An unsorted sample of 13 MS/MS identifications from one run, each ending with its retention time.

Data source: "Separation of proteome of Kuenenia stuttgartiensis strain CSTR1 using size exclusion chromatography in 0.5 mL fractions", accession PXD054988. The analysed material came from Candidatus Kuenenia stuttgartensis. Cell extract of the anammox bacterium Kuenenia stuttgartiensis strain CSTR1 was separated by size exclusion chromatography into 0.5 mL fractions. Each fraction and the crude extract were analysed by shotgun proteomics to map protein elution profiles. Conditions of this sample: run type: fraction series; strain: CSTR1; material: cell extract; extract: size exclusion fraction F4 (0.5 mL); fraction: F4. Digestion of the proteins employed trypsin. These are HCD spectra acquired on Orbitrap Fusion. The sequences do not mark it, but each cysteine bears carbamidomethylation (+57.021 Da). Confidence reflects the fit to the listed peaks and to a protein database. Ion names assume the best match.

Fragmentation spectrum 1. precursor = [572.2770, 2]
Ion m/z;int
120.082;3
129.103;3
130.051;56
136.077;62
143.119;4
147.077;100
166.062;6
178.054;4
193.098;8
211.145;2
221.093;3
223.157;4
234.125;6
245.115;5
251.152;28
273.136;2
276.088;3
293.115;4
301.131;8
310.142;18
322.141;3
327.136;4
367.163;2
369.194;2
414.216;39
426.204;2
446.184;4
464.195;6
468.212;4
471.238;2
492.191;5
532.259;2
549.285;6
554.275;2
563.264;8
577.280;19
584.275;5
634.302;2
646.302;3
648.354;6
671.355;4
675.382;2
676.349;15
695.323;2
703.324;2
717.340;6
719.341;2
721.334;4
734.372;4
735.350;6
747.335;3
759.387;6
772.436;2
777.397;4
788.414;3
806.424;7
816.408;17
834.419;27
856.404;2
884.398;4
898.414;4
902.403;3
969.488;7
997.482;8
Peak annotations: 147.08 is y1 +Q; 310.14 is y2 +Y; 367.16 is y3 +G; 468.21 is y4 +T; 251.15 is b2 +IH; 414.22 is b3 +Y; 577.28 is b4 +Y; 676.35 is b5 +V; 777.40 is b6 +T; 834.42 is b7 +G; 997.48 is b8 +Y; 130.05 is y1-NH3; 293.12 is y2-NH3; 759.39 is b6-H2O; 816.41 is b7-H2O; 223.16 is a2; 549.29 is a4; 648.35 is a5; 806.42 is a7; 969.49 is a8; 193.10 is int. GY-CO; 221.09 is int. GY; 273.14 is int. HY-CO; 301.13 is int. HY; 322.14 is int. TGY; 327.14 is int. YY; 426.20 is int. YYV; 464.20 is int. HYY; 563.26 is int. HYYV; 136.08 is Y immonium
Likeliest peptide: IHYYVTGYQ, probability 99%
RT (min): 21.3

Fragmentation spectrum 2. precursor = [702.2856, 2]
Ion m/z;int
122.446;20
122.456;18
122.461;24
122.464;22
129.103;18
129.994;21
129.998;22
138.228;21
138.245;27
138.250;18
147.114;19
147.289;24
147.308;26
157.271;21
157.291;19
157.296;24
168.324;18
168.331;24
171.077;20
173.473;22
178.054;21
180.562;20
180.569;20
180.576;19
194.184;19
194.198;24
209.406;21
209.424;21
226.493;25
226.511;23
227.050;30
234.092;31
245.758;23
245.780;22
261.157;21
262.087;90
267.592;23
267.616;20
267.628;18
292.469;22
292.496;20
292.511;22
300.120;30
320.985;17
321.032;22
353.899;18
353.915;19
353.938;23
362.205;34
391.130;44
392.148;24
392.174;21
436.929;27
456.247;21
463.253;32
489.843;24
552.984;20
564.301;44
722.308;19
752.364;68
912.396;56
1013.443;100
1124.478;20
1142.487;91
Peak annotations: 147.11 is y1 +K; 261.16 is y2 +N; 362.21 is y3 +T; 463.25 is y4 +T; 564.30 is y5 +T; 752.36 is y7 +GM; 912.40 is y8 +C; 1013.44 is y9 +T; 1142.49 is y10 +E; 262.09 is b2 +TC; 391.13 is b3 +E; 129.10 is y1-H2O; 1124.48 is y10-H2O; 234.09 is a2
Likeliest peptide: TCETCGMTTTNK, probability 99%
RT (min): 12.8

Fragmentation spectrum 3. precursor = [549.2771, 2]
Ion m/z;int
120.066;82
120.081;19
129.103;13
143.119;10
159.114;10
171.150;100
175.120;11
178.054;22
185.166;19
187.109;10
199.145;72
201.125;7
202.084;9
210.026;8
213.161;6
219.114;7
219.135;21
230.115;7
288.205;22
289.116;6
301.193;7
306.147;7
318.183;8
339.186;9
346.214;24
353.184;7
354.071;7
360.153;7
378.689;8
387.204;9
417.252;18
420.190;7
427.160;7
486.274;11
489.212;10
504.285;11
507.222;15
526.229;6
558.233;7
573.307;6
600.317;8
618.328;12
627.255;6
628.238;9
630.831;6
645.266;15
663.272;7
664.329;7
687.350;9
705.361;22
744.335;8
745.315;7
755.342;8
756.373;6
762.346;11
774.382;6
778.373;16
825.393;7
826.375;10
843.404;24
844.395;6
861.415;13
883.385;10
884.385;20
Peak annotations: 120.07 is y1 +T; 219.14 is y2 +V; 199.15 is b2 +VV; 346.21 is b3 +F; 417.25 is b4 +A; 504.29 is b5 +S; 618.33 is b6 +N; 705.36 is b7 +S; 201.13 is y2-H2O; 486.27 is b5-H2O; 600.32 is b6-H2O; 687.35 is b7-H2O; 774.38 is b8-H2O; 861.42 is b9-H2O; 171.15 is a2; 159.11 is int. SV-CO; 187.11 is int. SV; 202.08 is int. SN; 219.11 is int. FA; 289.12 is int. SNS; 306.15 is int. FAS; 318.18 is int. VFA; 360.15 is int. ASNS; 420.19 is int. FASN; 120.08 is F immonium
Likeliest peptide: VVFASNSSSVT, probability 99%
RT (min): 21.1

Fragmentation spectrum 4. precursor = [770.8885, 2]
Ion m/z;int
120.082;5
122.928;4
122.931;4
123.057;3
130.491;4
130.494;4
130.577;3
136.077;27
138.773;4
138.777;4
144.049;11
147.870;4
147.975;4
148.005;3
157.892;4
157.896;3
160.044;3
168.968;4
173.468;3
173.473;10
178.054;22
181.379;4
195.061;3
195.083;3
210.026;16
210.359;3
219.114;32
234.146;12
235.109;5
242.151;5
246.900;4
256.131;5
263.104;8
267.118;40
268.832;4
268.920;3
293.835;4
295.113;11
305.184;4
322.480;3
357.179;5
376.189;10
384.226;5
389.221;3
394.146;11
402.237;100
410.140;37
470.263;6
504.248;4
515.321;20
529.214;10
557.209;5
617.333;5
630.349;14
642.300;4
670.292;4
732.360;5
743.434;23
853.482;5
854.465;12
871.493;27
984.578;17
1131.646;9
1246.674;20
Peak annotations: 234.15 is y2 +SK; 305.18 is y3 +A; 402.24 is y4 +P; 515.32 is y5 +I; 630.35 is y6 +D; 743.43 is y7 +L; 871.49 is y8 +Q; 984.58 is y9 +L; 1131.65 is y10 +F; 1246.67 is y11 +D; 295.11 is b2 +YM; 410.14 is b3 +D; 557.21 is b4 +F; 670.29 is b5 +L; 384.23 is y4-H2O; 853.48 is y8-H2O; 854.47 is y8-NH3; 267.12 is a2; 529.21 is a4; 642.30 is a5; 235.11 is int. DF-CO; 242.15 is int. LQ; 256.13 is int. PAS; 263.10 is int. DF; 357.18 is int. QLD; 376.19 is int. DFL; 389.22 is int. FLQ; 394.15 is int. MDF; 470.26 is int. LQLD; 504.25 is int. DFLQ; 120.08 is F immonium; 136.08 is Y immonium
Likeliest peptide: YMDFLQLDIPASK, probability 99%
RT (min): 32.1

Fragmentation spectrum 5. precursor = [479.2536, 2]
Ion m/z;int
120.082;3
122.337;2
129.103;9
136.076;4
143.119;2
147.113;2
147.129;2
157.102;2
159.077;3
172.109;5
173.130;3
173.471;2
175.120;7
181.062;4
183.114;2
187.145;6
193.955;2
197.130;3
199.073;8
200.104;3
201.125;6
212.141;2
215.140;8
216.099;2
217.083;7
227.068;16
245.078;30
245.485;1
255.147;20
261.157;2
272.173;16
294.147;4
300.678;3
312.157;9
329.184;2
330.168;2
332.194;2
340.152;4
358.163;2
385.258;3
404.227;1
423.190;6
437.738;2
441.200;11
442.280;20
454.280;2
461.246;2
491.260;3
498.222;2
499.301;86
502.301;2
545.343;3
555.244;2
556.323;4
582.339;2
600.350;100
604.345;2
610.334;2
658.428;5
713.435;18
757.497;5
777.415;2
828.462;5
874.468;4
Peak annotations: 175.12 is y1 +R; 272.17 is y2 +P; 385.26 is y3 +L; 442.28 is y4 +G; 499.30 is y5 +G; 600.35 is y6 +T; 300.68 is y6++; 713.44 is y7 +I; 828.46 is y8 +D; 245.08 is b2 +ED; 358.16 is b3 +I; 255.15 is y2-NH3; 582.34 is y6-H2O; 227.07 is b2-H2O; 340.15 is b3-H2O; 441.20 is b4-H2O; 498.22 is b5-H2O; 555.24 is b6-H2O; 217.08 is a2; 330.17 is a3; 159.08 is int. TG; 187.15 is int. IT-CO; 197.13 is int. IT-H2O; 215.14 is int. IT; 216.10 is int. TGG; 329.18 is int. ITGG
Likeliest peptide: EDITGGLPR, probability 99%
RT (min): 19.6

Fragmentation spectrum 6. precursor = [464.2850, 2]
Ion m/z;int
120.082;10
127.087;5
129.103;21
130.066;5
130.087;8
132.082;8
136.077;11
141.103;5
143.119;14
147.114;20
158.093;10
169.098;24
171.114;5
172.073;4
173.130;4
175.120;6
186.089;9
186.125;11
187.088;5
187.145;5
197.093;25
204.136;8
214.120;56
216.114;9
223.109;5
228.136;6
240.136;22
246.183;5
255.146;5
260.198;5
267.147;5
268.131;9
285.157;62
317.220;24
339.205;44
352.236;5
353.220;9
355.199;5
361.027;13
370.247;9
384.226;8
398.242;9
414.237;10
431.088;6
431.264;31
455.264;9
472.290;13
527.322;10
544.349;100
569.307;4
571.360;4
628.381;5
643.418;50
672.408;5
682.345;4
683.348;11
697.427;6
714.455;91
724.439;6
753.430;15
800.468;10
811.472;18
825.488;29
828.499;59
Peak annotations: 147.11 is y1 +K; 260.20 is y2 +I; 317.22 is y3 +G; 431.26 is y4 +N; 544.35 is y5 +L; 643.42 is y6 +V; 714.46 is y7 +A; 828.50 is y8 +N; 214.12 is b2 +VN; 285.16 is b3 +A; 384.23 is b4 +V; 129.10 is y1-H2O; 130.09 is y1-NH3; 414.24 is y4-NH3; 527.32 is y5-NH3; 697.43 is y7-NH3; 811.47 is y8-NH3; 197.09 is b2-NH3; 267.15 is b3-H2O; 268.13 is b3-NH3; 186.13 is a2; 143.12 is int. AV-CO; 158.09 is int. NA-CO; 171.11 is int. AV; 172.07 is int. NG; 186.09 is int. NA; 228.14 is int. LN; 398.24 is int. NAVL
Likeliest peptide: VNAVLNGIK, probability 99%
RT (min): 19.3

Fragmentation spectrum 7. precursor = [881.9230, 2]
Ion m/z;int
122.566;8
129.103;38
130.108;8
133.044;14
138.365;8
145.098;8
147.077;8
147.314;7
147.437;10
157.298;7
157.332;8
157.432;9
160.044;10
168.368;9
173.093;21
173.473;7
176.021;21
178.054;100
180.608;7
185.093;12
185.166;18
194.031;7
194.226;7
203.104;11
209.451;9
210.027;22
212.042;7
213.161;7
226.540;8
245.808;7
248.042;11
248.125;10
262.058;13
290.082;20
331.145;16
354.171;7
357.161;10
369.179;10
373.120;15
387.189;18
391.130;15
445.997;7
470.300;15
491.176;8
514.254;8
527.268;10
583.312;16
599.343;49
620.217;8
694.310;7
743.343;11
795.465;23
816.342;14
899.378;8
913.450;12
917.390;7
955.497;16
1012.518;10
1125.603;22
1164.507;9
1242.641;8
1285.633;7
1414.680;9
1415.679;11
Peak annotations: 147.08 is y2 +AG; 248.13 is y3 +T; 1164.51 is y11; 213.16 is b2 +LV; 470.30 is b4 +KE; 599.34 is b5 +E; 795.47 is b7 +PV; 955.50 is b8 +C; 1012.52 is b9 +G; 1125.60 is b10 +L; 1285.63 is b11 +C; 1414.68 is b12 +E; 185.17 is a2; 331.15 is int. CGL; 357.16 is int. PVC; 369.18 is int. KEE-H2O; 373.12 is int. CET-H2O; 387.19 is int. KEE; 391.13 is int. CET; 491.18 is int. CGLC; 527.27 is int. PVCGL; 133.04 is C(cam) immonium; 1415.68 is b12 isotope
Likeliest peptide: LVKEEPVCGLCETTAG, probability 99%
RT (min): 21.0

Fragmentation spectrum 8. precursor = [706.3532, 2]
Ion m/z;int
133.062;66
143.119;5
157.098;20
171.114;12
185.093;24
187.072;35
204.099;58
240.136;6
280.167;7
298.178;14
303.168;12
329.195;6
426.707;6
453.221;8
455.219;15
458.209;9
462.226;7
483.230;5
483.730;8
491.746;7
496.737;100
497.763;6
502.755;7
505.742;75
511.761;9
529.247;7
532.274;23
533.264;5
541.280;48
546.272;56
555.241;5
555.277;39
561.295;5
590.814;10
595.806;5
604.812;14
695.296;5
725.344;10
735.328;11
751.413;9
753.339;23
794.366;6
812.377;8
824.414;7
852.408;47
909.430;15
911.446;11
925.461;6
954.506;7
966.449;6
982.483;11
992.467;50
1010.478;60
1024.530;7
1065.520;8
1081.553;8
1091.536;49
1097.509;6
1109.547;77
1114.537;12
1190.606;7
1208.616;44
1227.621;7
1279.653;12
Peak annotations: 133.06 is y1 +N; 204.10 is y2 +A; 303.17 is y3 +V; 954.51 is y10; 1114.54 is y11 +C; 1227.62 is y12 +L; 185.09 is b2 +SP; 298.18 is b3 +L; 458.21 is b4 +C; 529.25 is b5 +A; 753.34 is b7 +SH; 852.41 is b8 +V; 426.71 is b8++; 909.43 is b9 +G; 455.22 is b9++; 1010.48 is b10 +T; 505.74 is b10++; 1109.55 is b11 +V; 555.28 is b11++; 1208.62 is b12 +V; 604.81 is b12++; 1279.65 is b13 +A; 187.07 is y2-NH3; 1097.51 is y11-NH3; 280.17 is b3-H2O; 735.33 is b7-H2O; 992.47 is b10-H2O; 496.74 is b10-H2O++; 1091.54 is b11-H2O; 546.27 is b11-H2O++; 1190.61 is b12-H2O; 595.81 is b12-H2O++; 157.10 is a2; 725.34 is a7; 824.41 is a8; 982.48 is a10; 1081.55 is a11; 143.12 is int. VA-CO; 171.11 is int. VA
Likeliest peptide: SPLCASHVGTVVAN, probability 99%
RT (min): 20.1

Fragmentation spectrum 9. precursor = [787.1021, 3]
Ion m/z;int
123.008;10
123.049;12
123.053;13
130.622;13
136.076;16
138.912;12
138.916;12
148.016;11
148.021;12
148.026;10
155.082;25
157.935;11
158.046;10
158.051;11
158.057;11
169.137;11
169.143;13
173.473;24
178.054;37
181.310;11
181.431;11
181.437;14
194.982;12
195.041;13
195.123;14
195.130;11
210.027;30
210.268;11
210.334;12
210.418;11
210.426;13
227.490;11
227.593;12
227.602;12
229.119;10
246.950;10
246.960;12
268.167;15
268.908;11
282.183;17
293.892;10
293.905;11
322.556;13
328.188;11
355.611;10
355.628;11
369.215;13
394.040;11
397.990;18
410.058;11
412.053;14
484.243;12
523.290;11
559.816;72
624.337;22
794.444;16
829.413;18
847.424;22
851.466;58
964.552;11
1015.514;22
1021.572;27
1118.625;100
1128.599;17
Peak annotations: 523.29 is y4; 624.34 is y5 +T; 369.22 is y6++ +I; 794.44 is y7 +G; 851.47 is y8 +G; 964.55 is y9 +I; 1021.57 is y10 +G; 1118.63 is y11 +P; 559.82 is y11++; 847.42 is b8; 1015.51 is b10 +PA; 1128.60 is b11 +I; 829.41 is b8-H2O; 268.17 is int. GIP; 282.18 is int. IPA; 136.08 is Y immonium
Likeliest peptide: YSISPEGIPAILPGIGGITYNVK, probability 99%
RT (min): 34.4

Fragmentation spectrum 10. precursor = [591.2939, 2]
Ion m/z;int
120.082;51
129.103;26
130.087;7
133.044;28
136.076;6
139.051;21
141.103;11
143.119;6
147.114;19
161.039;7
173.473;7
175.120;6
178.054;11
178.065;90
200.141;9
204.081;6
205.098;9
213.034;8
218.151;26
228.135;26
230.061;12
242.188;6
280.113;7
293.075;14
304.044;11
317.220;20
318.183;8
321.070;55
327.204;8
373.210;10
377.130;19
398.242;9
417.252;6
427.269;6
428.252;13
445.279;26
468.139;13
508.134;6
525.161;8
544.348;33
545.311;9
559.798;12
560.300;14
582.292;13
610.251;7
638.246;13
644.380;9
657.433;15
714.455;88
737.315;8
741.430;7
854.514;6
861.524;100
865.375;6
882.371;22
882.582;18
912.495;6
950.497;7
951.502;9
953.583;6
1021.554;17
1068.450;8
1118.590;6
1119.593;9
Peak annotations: 147.11 is y1 +K; 218.15 is y2 +A; 317.22 is y3 +V; 445.28 is y4 +Q; 544.35 is y5 +V; 657.43 is y6 +L; 714.46 is y7 +G; 861.52 is y8 +F; 1021.55 is y9 +C; 321.07 is b2 +CC; 468.14 is b3 +F; 525.16 is b4 +G; 638.25 is b5 +L; 737.32 is b6 +V; 865.38 is b7 +Q; 129.10 is y1-H2O; 130.09 is y1-NH3; 200.14 is y2-H2O; 427.27 is y4-H2O; 428.25 is y4-NH3; 133.04 is a1; 293.08 is a2; 610.25 is a5; 582.29 is prec-H2O++; 205.10 is int. FG; 228.14 is int. VQ; 318.18 is int. FGL; 327.20 is int. VQV; 398.24 is int. GLVQ; 417.25 is int. FGLV; 120.08 is F immonium
Likeliest peptide: CCFGLVQVAK, probability 99%
RT (min): 23.8

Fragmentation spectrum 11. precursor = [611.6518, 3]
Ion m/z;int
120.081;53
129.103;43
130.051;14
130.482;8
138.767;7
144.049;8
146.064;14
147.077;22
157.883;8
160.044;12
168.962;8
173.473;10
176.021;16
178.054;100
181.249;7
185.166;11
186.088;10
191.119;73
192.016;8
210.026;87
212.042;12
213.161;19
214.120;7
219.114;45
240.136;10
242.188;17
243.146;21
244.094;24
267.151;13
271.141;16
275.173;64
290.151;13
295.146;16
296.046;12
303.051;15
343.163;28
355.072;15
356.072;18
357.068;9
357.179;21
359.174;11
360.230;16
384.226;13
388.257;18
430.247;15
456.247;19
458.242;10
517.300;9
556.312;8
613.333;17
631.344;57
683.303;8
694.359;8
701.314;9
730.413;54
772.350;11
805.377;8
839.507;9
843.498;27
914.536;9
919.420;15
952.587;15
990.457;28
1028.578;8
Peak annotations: 147.08 is y1 +Q; 275.17 is y2 +K; 388.26 is y3 +I; 517.30 is y4 +E; 631.34 is y5 +N; 730.41 is y6 +V; 843.50 is y7 +L; 914.54 is y8 +A; 1028.58 is y9 +N; 219.11 is b2 +AF; 290.15 is b3 +A; 805.38 is b8; 919.42 is b9 +N; 990.46 is b10 +A; 130.05 is y1-NH3; 613.33 is y5-H2O; 359.17 is b4-H2O; 458.24 is b5-H2O; 191.12 is a2; 185.17 is int. LV-CO; 186.09 is int. AN; 213.16 is int. LV; 214.12 is int. VN; 242.19 is int. IK; 244.09 is int. NE; 343.16 is int. VNE; 357.18 is int. NEI; 456.25 is int. LVNE; 120.08 is F immonium
Likeliest peptide: AFASVEEANALVNEIKQ, probability 99%
RT (min): 29.8

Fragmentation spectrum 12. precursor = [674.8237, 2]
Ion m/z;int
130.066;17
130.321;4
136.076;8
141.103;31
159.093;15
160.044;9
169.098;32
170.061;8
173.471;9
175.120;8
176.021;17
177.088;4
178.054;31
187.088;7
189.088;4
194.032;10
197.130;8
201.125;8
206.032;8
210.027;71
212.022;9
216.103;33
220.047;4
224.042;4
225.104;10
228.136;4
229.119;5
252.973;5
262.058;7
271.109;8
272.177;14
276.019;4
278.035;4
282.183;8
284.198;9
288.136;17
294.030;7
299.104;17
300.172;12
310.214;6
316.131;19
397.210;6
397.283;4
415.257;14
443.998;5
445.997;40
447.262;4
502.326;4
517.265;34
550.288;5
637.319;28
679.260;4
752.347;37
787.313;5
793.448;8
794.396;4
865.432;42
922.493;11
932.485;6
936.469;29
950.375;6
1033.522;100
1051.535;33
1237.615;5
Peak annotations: 175.12 is y1 +R; 550.29 is y4 +MMI; 637.32 is y5 +S; 752.35 is y6 +D; 865.43 is y7 +I; 936.47 is y8 +A; 1033.52 is y9 +P; 517.27 is y9++; 316.13 is b2 +WE; 288.14 is a2; 282.18 is int. PAI; 397.21 is int. PAID; 159.09 is W immonium
Likeliest peptide: WEPAIDSMMIR, probability 99%
RT (min): 28.8

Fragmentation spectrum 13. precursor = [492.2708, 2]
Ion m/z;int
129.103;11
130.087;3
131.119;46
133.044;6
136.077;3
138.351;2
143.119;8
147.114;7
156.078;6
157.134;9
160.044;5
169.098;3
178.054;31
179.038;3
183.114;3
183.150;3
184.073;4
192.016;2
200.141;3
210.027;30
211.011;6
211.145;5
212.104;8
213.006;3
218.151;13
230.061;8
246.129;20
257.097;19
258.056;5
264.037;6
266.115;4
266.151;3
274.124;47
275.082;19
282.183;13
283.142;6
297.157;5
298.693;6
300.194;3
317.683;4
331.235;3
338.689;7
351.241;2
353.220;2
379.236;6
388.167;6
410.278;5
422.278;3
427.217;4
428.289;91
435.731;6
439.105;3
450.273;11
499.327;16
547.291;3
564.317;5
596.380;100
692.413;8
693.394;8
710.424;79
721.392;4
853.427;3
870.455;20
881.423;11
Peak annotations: 147.11 is y1 +K; 218.15 is y2 +A; 331.24 is y3 +L; 428.29 is y4 +P; 499.33 is y5 +A; 596.38 is y6 +P; 298.69 is y6++; 710.42 is y7 +N; 870.46 is y8 +C; 435.73 is y8++; 274.12 is b2 +LC; 388.17 is b3 +N; 129.10 is y1-H2O; 130.09 is y1-NH3; 200.14 is y2-H2O; 410.28 is y4-H2O; 693.39 is y7-NH3; 853.43 is y8-NH3; 427.22 is y8-NH3++; 246.13 is a2; 169.10 is int. PA; 183.15 is int. PL-CO; 211.15 is int. PL; 212.10 is int. NP; 266.15 is int. PAP; 275.08 is int. CN; 282.18 is int. APL; 283.14 is int. NPA; 353.22 is int. APLA; 379.24 is int. PAPL; 450.27 is int. PAPLA; 133.04 is C(cam) immonium
Likeliest peptide: LCNPAPLAK, probability 99%
RT (min): 17.0